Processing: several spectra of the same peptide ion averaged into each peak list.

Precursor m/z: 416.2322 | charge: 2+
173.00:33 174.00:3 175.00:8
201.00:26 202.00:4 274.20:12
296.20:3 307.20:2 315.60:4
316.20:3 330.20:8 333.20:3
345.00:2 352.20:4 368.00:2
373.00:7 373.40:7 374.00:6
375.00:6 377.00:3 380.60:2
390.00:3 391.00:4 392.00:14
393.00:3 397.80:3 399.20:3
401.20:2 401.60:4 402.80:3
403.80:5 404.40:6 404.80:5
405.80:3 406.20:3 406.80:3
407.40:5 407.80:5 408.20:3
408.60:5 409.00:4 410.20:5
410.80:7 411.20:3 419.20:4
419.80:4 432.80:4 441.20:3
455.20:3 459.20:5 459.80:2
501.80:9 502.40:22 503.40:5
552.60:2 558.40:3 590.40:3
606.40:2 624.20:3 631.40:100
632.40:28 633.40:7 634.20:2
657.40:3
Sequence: SLEEVVR (prob. 0.99)
Molecular formula: C35H62N10O13; Intensity explained: 53%
Assigned peaks:
173.00:33[a(2)] 174.00:3[?] 175.00:8[?]
201.00:26[b(2)] 202.00:4[?] 274.20:12[y(2)]
296.20:3[?] 307.20:2[?] 315.60:4[?]
316.20:3[?] 330.20:8[b(3)] 333.20:3[?]
345.00:2[?] 352.20:4[?] 368.00:2[?]
373.00:7[?] 373.40:7[?] 374.00:6[?]
375.00:6[?] 377.00:3[?] 380.60:2[?]
390.00:3[?] 391.00:4[?] 392.00:14[?]
393.00:3[?] 397.80:3[?] 399.20:3[?]
401.20:2[?] 401.60:4[?] 402.80:3[?]
403.80:5[?] 404.40:6[?] 404.80:5[?]
405.80:3[?] 406.20:3[?] 406.80:3[?]
407.40:5[?] 407.80:5[?] 408.20:3[?]
408.60:5[?] 409.00:4[?] 410.20:5[?]
410.80:7[?] 411.20:3[?] 419.20:4[?]
419.80:4[?] 432.80:4[?] 441.20:3[b(4)-H2O]
455.20:3[?] 459.20:5[b(4)] 459.80:2[?]
501.80:9[?] 502.40:22[y(4)] 503.40:5[y(4) isotope]
552.60:2[?] 558.40:3[b(5)] 590.40:3[?]
606.40:2[?] 624.20:3[?] 631.40:100[y(5)]
632.40:28[y(5) isotope] 633.40:7[?] 634.20:2[?]
657.40:3[b(6)]

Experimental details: Material from Danio rerio was analysed. Tandem mass spectra were obtained by CID. Fragment tolerance: 0.5 m/z.